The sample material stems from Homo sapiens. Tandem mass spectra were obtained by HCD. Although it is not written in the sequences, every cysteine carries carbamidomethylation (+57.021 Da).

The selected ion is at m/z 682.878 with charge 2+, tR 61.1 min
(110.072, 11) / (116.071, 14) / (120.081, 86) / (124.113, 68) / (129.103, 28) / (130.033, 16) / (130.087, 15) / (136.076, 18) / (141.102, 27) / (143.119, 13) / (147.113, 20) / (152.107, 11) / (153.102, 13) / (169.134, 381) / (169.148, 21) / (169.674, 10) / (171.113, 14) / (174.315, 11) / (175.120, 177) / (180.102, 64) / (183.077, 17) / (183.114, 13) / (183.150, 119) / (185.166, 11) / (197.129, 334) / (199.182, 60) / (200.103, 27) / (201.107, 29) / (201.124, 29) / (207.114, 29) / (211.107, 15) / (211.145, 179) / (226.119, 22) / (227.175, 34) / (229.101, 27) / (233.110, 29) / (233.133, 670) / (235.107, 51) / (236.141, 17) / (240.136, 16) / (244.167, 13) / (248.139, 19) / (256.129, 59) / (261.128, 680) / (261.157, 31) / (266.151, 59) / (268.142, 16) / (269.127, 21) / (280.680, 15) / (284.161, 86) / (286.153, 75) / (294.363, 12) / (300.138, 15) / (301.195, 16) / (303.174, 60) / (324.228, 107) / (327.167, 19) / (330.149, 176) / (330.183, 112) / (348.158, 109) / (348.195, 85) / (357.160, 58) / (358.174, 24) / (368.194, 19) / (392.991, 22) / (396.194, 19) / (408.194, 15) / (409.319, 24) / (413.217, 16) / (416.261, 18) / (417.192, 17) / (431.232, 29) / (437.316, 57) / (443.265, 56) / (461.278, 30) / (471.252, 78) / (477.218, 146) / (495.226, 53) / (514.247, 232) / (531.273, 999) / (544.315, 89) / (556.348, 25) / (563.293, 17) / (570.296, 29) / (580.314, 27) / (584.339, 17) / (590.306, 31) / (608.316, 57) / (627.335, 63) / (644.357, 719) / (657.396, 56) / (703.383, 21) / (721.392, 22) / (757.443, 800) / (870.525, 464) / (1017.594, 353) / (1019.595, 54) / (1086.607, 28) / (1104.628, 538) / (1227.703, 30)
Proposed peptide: M(+15.99)LSFLILPMQR
Probability: 80%
Alternative assignments: M(+15.99)ISFLILPMQR, 15%
Measured neutral mass: 1363.741 Da
Peak assignments (best match):
  120.081 Imm-F
  175.120 y1
  183.114 internal-LS-H2O
  183.150 internal-LP-CO
  197.129 b2-CH4SO
  199.182 internal-LI-CO
  201.107 internal-PM-CO
  201.124 internal-LS
  207.114 internal-SF-CO
  211.145 internal-LP
  227.175 internal-LI
  229.101 internal-PM
  233.133 a2
  235.107 internal-SF
  261.128 b2
  284.161 b3-CH4SO
  286.153 y2-NH3
  324.228 internal-ILP
  330.149 b3-H2O
  330.183 internal-LSF-H2O
  348.158 b3
  348.195 internal-LSF
  357.160 internal-PMQ
  417.192 y3-NH3
  431.232 b4-CH4SO
  437.316 internal-LILP
  461.278 internal-LSFL
  477.218 b4-H2O
  495.226 b4
  514.247 y4-NH3
  531.273 y4
  544.315 b5-CH4SO
  580.314 a5
  590.306 b5-H2O
  608.316 b5
  627.335 y5-NH3
  644.357 y5
  657.396 b6-CH4SO
  703.383 b6-H2O
  721.392 b6
  757.443 y6
  870.525 y7
  1017.594 y8
  1104.628 y9